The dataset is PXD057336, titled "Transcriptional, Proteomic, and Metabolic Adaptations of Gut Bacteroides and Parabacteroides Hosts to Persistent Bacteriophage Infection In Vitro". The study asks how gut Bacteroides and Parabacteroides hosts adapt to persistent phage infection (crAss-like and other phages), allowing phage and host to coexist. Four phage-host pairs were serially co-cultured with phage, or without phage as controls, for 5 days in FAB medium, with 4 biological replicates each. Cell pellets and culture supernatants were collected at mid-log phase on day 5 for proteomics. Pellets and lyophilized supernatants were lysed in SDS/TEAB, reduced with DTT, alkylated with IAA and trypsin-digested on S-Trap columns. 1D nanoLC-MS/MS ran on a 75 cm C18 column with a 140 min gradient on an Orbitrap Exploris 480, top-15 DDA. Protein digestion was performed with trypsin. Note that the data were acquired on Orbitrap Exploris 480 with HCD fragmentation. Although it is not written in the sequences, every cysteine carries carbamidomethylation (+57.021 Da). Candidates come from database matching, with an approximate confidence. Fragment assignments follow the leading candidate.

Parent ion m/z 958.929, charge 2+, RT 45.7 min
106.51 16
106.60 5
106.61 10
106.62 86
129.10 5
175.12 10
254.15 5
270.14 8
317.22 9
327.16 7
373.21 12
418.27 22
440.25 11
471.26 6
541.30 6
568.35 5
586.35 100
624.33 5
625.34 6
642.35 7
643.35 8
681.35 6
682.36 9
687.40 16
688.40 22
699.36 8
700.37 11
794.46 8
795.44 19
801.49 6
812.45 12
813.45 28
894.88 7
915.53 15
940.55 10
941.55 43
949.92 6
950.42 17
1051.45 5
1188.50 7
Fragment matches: {"175.12": "y1 +R", "1051.45": "y8", "1188.50": "y9 +H", "894.88": "y14^2", "471.26": "b4", "949.92": "prec-18^2", "950.42": "prec-17^2"}
What it could be:
1) KNLDEEHEQMEMIDR, probability 0.90
Modifications: none
Cleavages seen: 5 of 14
Organism: Bacteroides intestinalis
Stretches of unproven order: N2-D4, E8-D14